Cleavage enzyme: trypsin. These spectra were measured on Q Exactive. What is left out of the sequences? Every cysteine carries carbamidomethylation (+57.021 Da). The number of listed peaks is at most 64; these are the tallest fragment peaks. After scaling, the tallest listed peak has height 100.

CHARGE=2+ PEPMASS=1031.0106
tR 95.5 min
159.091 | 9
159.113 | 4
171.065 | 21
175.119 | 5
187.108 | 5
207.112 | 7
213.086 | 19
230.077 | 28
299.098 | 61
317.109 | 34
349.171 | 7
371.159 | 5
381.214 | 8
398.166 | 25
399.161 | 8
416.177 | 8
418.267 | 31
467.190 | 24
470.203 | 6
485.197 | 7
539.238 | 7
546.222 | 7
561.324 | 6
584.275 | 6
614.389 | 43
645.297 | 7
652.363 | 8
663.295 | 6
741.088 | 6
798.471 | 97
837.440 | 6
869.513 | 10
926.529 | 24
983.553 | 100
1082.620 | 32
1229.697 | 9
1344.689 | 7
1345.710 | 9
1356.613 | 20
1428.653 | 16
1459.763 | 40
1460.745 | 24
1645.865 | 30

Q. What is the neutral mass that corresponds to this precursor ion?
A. 2060.007 Da, i.e. (m/z − 1.00728) × 2.

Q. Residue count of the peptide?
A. Peptide length = 21 residues.

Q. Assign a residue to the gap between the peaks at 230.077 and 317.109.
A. The gap is 87.032, which matches serine (S), residue mass 87.032.

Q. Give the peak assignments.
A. y4 418.267; y6 614.389; y8 798.471; y9 869.513; y10 926.529; y11 983.553; y12 1082.620; y13 1229.697; y15 1459.763; y17 1645.865; b2 230.077; b3 317.109; b4 416.177; b3-H2O 299.098; b4-H2O 398.166; b5-H2O 485.197; b6-H2O 584.275; int SV-CO 159.113; int SV 187.108; int PSPV 381.214

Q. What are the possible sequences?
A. DNSVSVDDFVGGAPSPVSALK
Probability: 99%

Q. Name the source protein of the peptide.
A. Uncharacterized protein (THAPSDRAFT_3323, B8BXG6, Thalassiosira pseudonana), residues 92 to 112.

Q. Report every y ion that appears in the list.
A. y4, y6, y8, y9, y10, y11, y12, y13, y15 and y17.

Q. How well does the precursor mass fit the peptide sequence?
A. The mass error is +0.2 ppm, as the calculated m/z is 1031.0104.

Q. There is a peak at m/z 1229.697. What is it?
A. m/z 1229.697 is labelled y13, which refers to the last 13 residues (FVGGAPSPVSALK), charge 1+.